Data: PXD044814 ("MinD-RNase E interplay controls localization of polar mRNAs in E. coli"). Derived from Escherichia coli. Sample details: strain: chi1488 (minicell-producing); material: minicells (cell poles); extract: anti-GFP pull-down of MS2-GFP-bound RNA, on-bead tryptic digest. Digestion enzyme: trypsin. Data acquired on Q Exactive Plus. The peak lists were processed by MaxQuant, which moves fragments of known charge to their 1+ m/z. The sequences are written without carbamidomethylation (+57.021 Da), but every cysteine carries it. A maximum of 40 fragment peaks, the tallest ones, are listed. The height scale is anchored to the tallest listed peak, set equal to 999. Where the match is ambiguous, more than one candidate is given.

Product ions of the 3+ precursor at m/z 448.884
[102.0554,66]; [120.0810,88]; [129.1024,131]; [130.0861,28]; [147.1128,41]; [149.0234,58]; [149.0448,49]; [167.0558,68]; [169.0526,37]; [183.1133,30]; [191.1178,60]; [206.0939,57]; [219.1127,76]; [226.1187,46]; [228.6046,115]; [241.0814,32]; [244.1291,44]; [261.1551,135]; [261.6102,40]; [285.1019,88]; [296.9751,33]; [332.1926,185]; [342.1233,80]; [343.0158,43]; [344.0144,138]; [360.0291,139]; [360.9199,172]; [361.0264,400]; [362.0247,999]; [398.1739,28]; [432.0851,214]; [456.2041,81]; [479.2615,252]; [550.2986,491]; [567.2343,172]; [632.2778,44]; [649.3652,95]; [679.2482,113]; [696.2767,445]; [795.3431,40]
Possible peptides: {"M(+15.99)HGPQEVAFANK": "99%"}
Modifications: oxidation on M1
Bond coverage: 9 of 11
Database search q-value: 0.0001
Source protein: Malate synthase G (glcB, P37330)
Taxon: Escherichia coli
Marked peaks: 102.0554 (immonium E); 120.0810 (immonium F); 129.1024 (y(1)-H2O); 130.0861 (y(1)-NH3); 147.1128 (y(1)); 191.1178 (int AF-CO); 219.1127 (int AF); 226.1187 (int PQ); 244.1291 (y(2)-NH3); 261.1551 (y(2)); 285.1019 (b(2)); 332.1926 (y(3)); 342.1233 (b(3)); 398.1739 (b(7)^2+); 479.2615 (y(4)); 550.2986 (y(5)); 567.2343 (b(5)); 632.2778 (b(6)-CH4SO); 649.3652 (y(6)); 679.2482 (b(6)-NH3); 696.2767 (b(6)); 795.3431 (b(7))